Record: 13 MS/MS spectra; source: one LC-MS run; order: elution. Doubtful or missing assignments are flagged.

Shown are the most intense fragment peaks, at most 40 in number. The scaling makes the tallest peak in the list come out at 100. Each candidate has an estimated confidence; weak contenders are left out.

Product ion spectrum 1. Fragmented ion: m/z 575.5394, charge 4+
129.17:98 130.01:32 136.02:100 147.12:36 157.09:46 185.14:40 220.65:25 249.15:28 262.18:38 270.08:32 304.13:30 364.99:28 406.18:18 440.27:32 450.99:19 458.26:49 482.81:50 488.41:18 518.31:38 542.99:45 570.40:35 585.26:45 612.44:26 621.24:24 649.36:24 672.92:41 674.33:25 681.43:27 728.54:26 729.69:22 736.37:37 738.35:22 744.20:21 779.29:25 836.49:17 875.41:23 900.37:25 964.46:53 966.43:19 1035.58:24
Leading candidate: GGFWKIDPQYADRLMNGAMK at M+1
Assignment confidence: 35%
Next best: anything else (65%)
Neutral mass: 2298.128 Da (M+1 peak)
Peaks accounted for:
- 129.17: y1-H2O
- 136.02: imm. Y
- 147.12: y1
- 262.18: b3
- 406.18: y4
- 518.31: y9²⁺
- 966.43: b17-H2O²⁺
- 1035.58: y9

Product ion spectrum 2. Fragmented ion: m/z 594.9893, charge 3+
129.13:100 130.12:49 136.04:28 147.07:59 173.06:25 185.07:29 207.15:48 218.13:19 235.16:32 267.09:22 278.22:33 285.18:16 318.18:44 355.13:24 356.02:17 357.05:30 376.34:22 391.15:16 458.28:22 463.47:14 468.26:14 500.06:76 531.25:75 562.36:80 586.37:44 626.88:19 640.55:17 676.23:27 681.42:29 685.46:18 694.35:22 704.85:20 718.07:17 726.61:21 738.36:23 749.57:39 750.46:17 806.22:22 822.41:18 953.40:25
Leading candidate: TAIHEVMEQGRVTIAK
Assignment confidence: 90%
Calculated monoisotopic mass: 1781.9458 Da | Share of listed intensity explained: 38% | Neutral mass: 1781.946 Da
Peaks accounted for:
- 129.13: y1-H2O
- 147.07: y1
- 173.06: b2
- 218.13: y2
- 500.06: y13³⁺
- 531.25: y5
- 626.88: b11²⁺
- 676.23: b12²⁺
- 718.07: b13-H2O²⁺
- 749.57: y13²⁺
- 806.22: y14²⁺

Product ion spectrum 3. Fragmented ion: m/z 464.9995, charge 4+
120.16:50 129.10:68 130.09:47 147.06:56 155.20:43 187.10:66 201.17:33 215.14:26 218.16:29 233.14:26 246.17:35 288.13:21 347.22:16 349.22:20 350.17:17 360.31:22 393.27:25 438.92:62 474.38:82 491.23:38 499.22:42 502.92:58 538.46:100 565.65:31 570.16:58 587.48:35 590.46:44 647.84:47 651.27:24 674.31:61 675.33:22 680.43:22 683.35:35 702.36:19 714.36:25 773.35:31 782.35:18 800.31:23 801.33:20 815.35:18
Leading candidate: [Gln->pyro-Glu]-QYSHALVAGIDRYPRK
Assignment confidence: 99%
Calculated monoisotopic mass: 1855.9693 Da | Share of listed intensity explained: 40% | Neutral mass: 1855.969 Da
Peaks accounted for:
- 129.10: y1-H2O
- 147.06: y1
- 360.31: y5²⁺
- 474.38: y7²⁺
- 499.22: b4
- 502.92: y8²⁺
- 538.46: y9²⁺
- 570.16: b5 or b11²⁺
- 647.84: b12²⁺
- 683.35: b6
- 702.36: y5-NH3
- 782.35: b7

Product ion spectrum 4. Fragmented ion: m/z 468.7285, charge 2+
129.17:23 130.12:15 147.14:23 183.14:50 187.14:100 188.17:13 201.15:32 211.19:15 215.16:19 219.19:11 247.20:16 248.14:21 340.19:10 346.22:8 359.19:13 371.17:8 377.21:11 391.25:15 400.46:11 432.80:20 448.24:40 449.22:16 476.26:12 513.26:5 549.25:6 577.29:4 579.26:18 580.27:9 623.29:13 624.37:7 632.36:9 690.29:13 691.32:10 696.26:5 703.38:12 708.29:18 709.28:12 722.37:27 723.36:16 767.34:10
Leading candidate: EVEMGPFK
Assignment confidence: 95%
Calculated monoisotopic mass: 935.4423 Da | Share of listed intensity explained: 33% | Neutral mass: 935.442 Da
Peaks accounted for:
- 129.17: y1-H2O
- 147.14: y1
- 201.15: a2
- 211.19: b2-H2O
- 340.19: b3-H2O
- 391.25: y3
- 448.24: y4
- 449.22: y4 isotope
- 579.26: y5
- 580.27: y5 isotope
- 690.29: y6-H2O
- 708.29: y6

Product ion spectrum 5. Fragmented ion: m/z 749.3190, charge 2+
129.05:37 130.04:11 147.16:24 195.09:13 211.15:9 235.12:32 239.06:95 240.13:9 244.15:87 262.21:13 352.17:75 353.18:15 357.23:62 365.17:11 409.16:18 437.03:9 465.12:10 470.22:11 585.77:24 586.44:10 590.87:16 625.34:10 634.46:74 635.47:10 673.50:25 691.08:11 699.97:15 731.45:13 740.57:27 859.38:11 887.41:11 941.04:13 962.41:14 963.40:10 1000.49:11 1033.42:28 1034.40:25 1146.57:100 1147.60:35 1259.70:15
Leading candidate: DDPHACYSTVFDK
Assignment confidence: 99%
Calculated monoisotopic mass: 1496.6242 Da | Share of listed intensity explained: 37% | Neutral mass: 1496.623 Da
Peaks accounted for:
- 129.05: y1-H2O
- 147.16: y1
- 244.15: y2-H2O
- 262.21: y2
- 409.16: y3
- 465.12: b4
- 585.77: y10²⁺
- 625.34: y11-H2O²⁺
- 634.46: y11²⁺
- 740.57: p-H2O²⁺
- 859.38: y7
- 962.41: y8
- 963.40: y8 isotope
- 1033.42: y9

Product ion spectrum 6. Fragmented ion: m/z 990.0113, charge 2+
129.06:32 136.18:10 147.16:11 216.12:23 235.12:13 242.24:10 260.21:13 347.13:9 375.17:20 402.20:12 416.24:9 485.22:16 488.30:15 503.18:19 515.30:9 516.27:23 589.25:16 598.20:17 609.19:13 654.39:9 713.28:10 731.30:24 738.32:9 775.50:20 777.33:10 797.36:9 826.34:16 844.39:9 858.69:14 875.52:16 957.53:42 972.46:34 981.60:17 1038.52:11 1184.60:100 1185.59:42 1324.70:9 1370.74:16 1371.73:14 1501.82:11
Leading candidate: YVSQMSVPEQAELEKLK
Assignment confidence: 90%
Calculated monoisotopic mass: 1978.0081 Da | Share of listed intensity explained: 41% | Neutral mass: 1978.008 Da
Peaks accounted for:
- 129.06: y1-H2O
- 147.16: y1
- 235.12: a2
- 242.24: y2-H2O
- 260.21: y2
- 609.19: b5
- 777.33: b7-H2O
- 875.52: b8-NH3
- 1184.60: y10
- 1185.59: y10 isotope
- 1370.74: y12
- 1371.73: y12 isotope
- 1501.82: y13

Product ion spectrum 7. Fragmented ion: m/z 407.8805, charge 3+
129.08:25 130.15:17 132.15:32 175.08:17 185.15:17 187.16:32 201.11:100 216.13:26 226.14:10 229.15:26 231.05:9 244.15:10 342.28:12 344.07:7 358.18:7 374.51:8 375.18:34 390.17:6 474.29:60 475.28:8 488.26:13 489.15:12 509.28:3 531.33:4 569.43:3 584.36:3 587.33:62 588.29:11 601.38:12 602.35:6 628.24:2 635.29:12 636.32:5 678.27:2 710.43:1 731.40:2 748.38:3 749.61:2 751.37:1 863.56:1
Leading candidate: GWDDLFNKVK
Assignment confidence: 95%
Calculated monoisotopic mass: 1220.6190 Da | Share of listed intensity explained: 51% | Neutral mass: 1220.620 Da
Peaks accounted for:
- 129.08: y1-H2O
- 216.13: a2
- 226.14: b2-H2O
- 229.15: y2-NH3
- 244.15: b2
- 374.51: y3
- 375.18: y6²⁺
- 474.29: b4
- 475.28: b4 isotope
- 488.26: y4
- 569.43: b5-H2O
- 587.33: b5
- 588.29: b5 isotope
- 635.29: y5
- 636.32: y5 isotope
- 748.38: y6
- 863.56: y7

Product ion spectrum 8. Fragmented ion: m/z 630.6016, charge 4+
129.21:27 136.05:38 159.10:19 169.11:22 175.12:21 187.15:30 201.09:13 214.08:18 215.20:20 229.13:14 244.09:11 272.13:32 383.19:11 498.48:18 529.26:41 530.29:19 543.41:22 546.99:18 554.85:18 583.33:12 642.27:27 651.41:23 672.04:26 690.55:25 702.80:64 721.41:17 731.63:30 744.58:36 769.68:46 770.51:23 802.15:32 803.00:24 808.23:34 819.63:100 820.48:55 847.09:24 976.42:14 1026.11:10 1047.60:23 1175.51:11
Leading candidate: VNNSGPNAKPVVSFIAGLTAPPGRR
Assignment confidence: 90%
Calculated monoisotopic mass: 2518.3768 Da | Share of listed intensity explained: 39% | Neutral mass: 2518.377 Da
Peaks accounted for:
- 175.12: y1
- 214.08: b2
- 498.48: y10²⁺
- 546.99: y16³⁺
- 554.85: y11²⁺
- 651.41: y19³⁺
- 672.04: y13²⁺
- 702.80: y21³⁺
- 721.41: y14²⁺
- 731.63: y22³⁺
- 769.68: y23³⁺
- 819.63: y16²⁺
- 976.42: y19²⁺

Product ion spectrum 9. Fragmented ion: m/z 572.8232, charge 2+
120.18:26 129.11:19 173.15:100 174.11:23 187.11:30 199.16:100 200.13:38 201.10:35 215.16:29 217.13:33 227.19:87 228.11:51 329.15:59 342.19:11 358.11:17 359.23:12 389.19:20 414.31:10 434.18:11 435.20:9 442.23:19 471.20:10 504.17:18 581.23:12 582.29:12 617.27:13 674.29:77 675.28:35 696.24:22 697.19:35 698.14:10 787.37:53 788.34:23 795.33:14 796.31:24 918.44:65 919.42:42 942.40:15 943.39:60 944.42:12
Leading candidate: LLMLGLDNAGK
Assignment confidence: 98%
Calculated monoisotopic mass: 1143.6322 Da | Share of listed intensity explained: 47% | Neutral mass: 1143.632 Da
Peaks accounted for:
- 129.11: y1-H2O
- 187.11: y2-NH3
- 199.16: a2
- 227.19: b2
- 358.11: b3
- 389.19: y4
- 471.20: b4
- 504.17: y5
- 617.27: y6
- 674.29: y7
- 675.28: y7 isotope
- 787.37: y8
- 788.34: y8 isotope
- 918.44: y9
- 919.42: y9 isotope

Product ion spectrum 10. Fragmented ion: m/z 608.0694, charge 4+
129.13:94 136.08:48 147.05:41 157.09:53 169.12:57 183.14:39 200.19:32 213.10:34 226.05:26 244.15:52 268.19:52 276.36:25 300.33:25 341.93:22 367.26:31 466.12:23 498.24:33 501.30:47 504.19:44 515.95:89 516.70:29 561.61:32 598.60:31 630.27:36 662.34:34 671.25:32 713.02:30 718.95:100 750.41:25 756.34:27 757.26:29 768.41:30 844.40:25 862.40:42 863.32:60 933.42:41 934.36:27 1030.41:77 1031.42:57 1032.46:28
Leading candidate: MPAVVVEKDAVFIPAGWDNDKK
Assignment confidence: 90%
Calculated monoisotopic mass: 2428.2461 Da | Share of listed intensity explained: 29% | Neutral mass: 2428.248 Da
Peaks accounted for:
- 147.05: y1
- 498.24: b5
- 504.19: y4
- 515.95: y9²⁺
- 844.40: y7-H2O
- 862.40: y7
- 933.42: y8
- 934.36: y8 isotope
- 1030.41: y9
- 1031.42: y9 isotope

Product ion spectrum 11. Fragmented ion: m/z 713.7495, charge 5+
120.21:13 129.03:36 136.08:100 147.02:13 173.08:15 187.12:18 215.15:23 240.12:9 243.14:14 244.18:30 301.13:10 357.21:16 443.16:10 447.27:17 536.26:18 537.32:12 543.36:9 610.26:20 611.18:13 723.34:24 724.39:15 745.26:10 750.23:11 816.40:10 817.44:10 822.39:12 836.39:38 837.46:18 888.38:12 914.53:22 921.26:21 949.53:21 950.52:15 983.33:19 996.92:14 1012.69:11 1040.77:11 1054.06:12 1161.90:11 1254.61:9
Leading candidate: IENCEKVPVLESHYGQFYGGDSYIILYHYK
Assignment confidence: 90%
Calculated monoisotopic mass: 3563.7071 Da | Share of listed intensity explained: 53% | Neutral mass: 3563.711 Da
Peaks accounted for:
- 129.03: y1-H2O
- 136.08: imm. Y
- 147.02: y1
- 215.15: a2
- 243.14: b2
- 357.21: b3
- 443.16: b4-NH3
- 447.27: y3
- 610.26: y4
- 723.34: y5
- 816.40: b7
- 836.39: y6
- 837.46: y6 isotope
- 949.53: y7
- 950.52: y7 isotope
- 1254.61: b11

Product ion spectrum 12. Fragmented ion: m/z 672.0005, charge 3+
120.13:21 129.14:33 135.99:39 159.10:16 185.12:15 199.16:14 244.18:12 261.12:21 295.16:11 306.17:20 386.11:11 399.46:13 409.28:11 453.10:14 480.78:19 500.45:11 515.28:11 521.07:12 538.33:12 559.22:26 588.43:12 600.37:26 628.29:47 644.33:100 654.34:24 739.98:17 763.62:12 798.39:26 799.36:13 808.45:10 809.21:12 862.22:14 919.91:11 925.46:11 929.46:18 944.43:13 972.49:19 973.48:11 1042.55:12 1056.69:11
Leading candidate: TFHIFYYLMSGAGEHLK
Assignment confidence: 90%
Calculated monoisotopic mass: 2012.9819 Da | Share of listed intensity explained: 43% | Neutral mass: 2012.980 Da
Peaks accounted for:
- 120.13: imm. F
- 129.14: y1-H2O
- 135.99: imm. Y
- 199.16: y3²⁺
- 386.11: b3
- 628.29: b5-H2O
- 654.34: y6
- 798.39: y8
- 799.36: y8 isotope
- 809.21: b14²⁺ or b6
- 925.46: b16-H2O²⁺
- 929.46: y9
- 944.43: a7
- 972.49: b7
- 973.48: b7 isotope
- 1042.55: y10

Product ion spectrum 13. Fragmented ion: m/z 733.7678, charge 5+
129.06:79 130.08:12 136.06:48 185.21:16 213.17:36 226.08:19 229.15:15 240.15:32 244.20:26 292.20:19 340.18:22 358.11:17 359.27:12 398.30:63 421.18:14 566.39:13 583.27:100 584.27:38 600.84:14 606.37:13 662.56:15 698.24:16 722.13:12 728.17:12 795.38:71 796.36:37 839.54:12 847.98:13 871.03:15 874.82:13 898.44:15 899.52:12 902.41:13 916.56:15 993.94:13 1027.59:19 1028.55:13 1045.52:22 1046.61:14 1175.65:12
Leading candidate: EKYDTDFYILDKYPLAVRPFYTMPDPQNPK
Assignment confidence: 90%
Calculated monoisotopic mass: 3663.7960 Da | Share of listed intensity explained: 71% | Neutral mass: 3663.803 Da
Peaks accounted for:
- 129.06: y1-H2O
- 136.06: imm. Y
- 226.08: y2-H2O
- 240.15: b2-H2O
- 244.20: y2
- 292.20: y5²⁺
- 340.18: y3-H2O
- 358.11: y3
- 398.30: y7²⁺
- 421.18: b3
- 583.27: y5
- 584.27: y5 isotope
- 698.24: y6
- 795.38: y7
- 796.36: y7 isotope
- 847.98: b13²⁺
- 1027.59: y9
- 1028.55: y9 isotope
- 1045.52: b8-NH3
- 1046.61: b8-NH3 isotope
- 1175.65: b9

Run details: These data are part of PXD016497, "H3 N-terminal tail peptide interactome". Species of origin: Xenopus laevis. Experimental condition: material: egg extract; extract: biotinylated H3.3 N-terminal tail peptide pull-down, streptavidin beads. The peptides result from digestion with trypsin. Fragment spectra were generated by HCD and measured on Orbitrap Fusion. Fragments were measured at unit resolution, so match them within 0.5 m/z.